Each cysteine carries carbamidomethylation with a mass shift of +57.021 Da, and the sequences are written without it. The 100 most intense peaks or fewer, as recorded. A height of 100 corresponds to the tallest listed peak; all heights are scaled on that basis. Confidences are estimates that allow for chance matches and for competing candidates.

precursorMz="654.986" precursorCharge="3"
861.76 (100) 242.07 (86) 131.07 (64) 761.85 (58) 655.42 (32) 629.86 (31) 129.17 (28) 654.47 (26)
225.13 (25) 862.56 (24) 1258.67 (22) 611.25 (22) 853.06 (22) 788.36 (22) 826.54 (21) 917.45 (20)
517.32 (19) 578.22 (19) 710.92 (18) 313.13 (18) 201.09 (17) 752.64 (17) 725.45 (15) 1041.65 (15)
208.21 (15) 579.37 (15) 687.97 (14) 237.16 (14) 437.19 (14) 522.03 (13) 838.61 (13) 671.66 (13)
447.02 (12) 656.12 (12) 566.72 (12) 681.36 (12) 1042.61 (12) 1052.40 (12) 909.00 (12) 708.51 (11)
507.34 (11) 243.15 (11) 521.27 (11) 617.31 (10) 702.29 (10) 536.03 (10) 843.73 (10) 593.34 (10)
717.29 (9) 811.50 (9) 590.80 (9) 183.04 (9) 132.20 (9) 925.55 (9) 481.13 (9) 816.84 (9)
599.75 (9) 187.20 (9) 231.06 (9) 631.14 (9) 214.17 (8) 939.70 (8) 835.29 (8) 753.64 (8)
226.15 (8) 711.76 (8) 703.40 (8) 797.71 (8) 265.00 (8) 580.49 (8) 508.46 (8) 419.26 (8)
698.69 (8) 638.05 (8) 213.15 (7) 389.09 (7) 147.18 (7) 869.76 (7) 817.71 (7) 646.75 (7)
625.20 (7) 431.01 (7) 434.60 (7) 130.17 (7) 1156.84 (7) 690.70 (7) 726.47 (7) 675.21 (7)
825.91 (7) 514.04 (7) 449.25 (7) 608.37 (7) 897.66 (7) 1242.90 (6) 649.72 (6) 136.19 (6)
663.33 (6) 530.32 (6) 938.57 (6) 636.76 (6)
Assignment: LQAETYTDGSTAAHKVAAE [0.99]
Modifications: none
Calculated monoisotopic mass: 1961.9330 Da
Cleavages seen: 10 of 18
Source protein: Catalase (katA, A0A1S1NVM4)
Protein positions: 512-530
Organism: Methylorubrum extorquens
What each peak is: 861.76 -> y(17)++; 242.07 -> b(2)+; 131.07 -> y(1)-NH3+; 761.85 -> y(15)++; 225.13 -> b(2)-NH3+; 788.36 -> b(15)++; 517.32 -> y(5)+; 710.92 -> y(14)++; 313.13 -> b(3)+; 201.09 -> y(2)-H2O+; 725.45 -> y(7)+; 1041.65 -> y(11)+; 1042.61 -> y(11)+ 13C; 521.27 -> y(11)++; 925.55 -> y(18)++; 214.17 -> a(2)+; 389.09 -> y(4)+; 726.47 -> y(7)+ 13C; 825.91 -> y(16)++; 449.25 -> y(9)++; 897.66 -> y(9)+; 136.19 -> imm(Y)

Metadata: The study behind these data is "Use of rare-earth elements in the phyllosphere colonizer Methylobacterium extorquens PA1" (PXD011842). Sample species: Methylorubrum extorquens PA1. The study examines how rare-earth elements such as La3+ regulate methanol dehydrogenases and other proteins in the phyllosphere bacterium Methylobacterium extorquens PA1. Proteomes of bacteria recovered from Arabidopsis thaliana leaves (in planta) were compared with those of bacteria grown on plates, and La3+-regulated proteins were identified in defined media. The sample: strain: PA1; material: bacterial cells. Protease for the digest: trypsin. Spectra were recorded on Orbitrap Fusion using HCD fragmentation. Fragment m/z values are accurate only to about 0.5.